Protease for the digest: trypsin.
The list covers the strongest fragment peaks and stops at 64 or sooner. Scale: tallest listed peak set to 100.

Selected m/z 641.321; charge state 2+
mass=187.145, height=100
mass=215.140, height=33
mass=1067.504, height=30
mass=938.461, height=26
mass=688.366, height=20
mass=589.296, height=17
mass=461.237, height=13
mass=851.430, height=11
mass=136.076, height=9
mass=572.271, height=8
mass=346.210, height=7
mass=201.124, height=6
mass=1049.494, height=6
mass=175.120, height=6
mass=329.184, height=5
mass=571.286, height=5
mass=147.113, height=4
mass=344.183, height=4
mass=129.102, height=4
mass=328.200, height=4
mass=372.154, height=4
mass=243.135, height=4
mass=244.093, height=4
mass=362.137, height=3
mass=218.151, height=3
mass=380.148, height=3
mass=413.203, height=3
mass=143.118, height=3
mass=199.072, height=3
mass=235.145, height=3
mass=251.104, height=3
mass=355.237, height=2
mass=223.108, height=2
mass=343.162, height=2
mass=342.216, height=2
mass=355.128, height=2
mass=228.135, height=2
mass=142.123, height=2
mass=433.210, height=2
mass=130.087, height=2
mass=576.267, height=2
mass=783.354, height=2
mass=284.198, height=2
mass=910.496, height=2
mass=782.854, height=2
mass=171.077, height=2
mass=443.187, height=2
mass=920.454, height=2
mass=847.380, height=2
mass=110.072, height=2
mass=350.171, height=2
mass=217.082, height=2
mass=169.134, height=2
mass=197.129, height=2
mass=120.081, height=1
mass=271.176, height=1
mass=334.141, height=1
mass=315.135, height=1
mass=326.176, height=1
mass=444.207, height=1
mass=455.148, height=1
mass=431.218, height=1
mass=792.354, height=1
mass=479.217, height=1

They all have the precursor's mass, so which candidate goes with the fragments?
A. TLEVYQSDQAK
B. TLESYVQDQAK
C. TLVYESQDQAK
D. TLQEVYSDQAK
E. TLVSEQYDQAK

B
Number of matched b and y ions: 8 for A, 12 for B, 7 for C, 6 for D and 6 for E.

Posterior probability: 99%
What each peak is: y1 at 147.113, y2 at 218.151, y3 at 346.210, y4 at 461.237, y5 at 589.296, y6 at 688.366, y7 at 851.430, y8 at 938.461, y9 at 1067.504, b2 at 215.140, b3 at 344.183, b4 at 431.218, y1-18 at 129.102, y1-17 at 130.087, y2-17 at 201.124, y3-18 at 328.200, y3-17 at 329.184, y4-17 at 444.207, y5-18 at 571.286, y5-17 at 572.271, y8-18 at 920.454, y9-18 at 1049.494, b2-18 at 197.129, b3-18 at 326.176, b4-18 at 413.203, b5-18 at 576.267, a2 at 187.145, ES-18 internal at 199.072, ES internal at 217.082, SY-28 internal at 223.108, VQ internal at 228.135, LE internal at 243.135, QD internal at 244.093, SY internal at 251.104, VQD internal at 343.162, SYV internal at 350.171, ESY-18 internal at 362.137, QDQ internal at 372.154, ESY internal at 380.148, QDQA internal at 443.187, ESYV internal at 479.217, imm Y at 136.076